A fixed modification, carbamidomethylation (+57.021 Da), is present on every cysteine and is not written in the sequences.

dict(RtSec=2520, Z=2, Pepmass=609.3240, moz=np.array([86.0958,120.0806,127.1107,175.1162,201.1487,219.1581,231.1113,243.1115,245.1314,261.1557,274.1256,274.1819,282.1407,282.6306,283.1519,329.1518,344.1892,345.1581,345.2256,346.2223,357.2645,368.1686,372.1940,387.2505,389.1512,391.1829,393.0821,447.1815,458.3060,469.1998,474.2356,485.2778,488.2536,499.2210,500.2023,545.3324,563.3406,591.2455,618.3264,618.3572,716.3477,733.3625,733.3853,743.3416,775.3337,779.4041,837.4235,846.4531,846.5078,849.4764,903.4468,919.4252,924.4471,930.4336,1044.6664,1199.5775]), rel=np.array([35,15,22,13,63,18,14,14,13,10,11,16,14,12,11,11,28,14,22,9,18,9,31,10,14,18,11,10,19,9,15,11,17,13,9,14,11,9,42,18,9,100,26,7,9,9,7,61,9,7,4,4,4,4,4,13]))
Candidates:
1) [Gln->pyro-Glu]-QFILDCIAVR (confidence 0.99)
Modifications: cyclisation to pyroglutamate on the N-terminus; Formula: C55H88N14O15S; Monoisotopic mass: 1216.6274 Da; Share of listed intensity explained: 39%; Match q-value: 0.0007; Measured neutral mass: 1216.633 Da
Interpreted peaks:
86.0958,Imm-L/I
120.0806,Imm-F
175.1162,y1
231.1113,a2
274.1819,y2
345.1581,int. CIA
345.2256,y3
372.1940,b3
389.1512,int. LDC
458.3060,y4
485.2778,b4
716.3477,y6-NH3
733.3625,y6
846.4531,y7

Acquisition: Biological source: Schistosoma haematobium. First in-depth proteomic characterisation of Schistosoma haematobium extracts that interact with the host: adult excretory/secretory products, adult tegument, egg excretory/secretory products and soluble egg antigens. Adult ES, tegument and egg ES were fractionated by OFFGEL electrophoresis into 24 fractions per replicate, while soluble egg antigen samples were digested in solution; numbers of replicates differ between extracts. Sample details: run type: fraction series; strain: Egyptian strain; extract: OFFGEL fraction, trypsin digest; fraction: 9. Digestion: trypsin. Measured on TripleTOF 5600.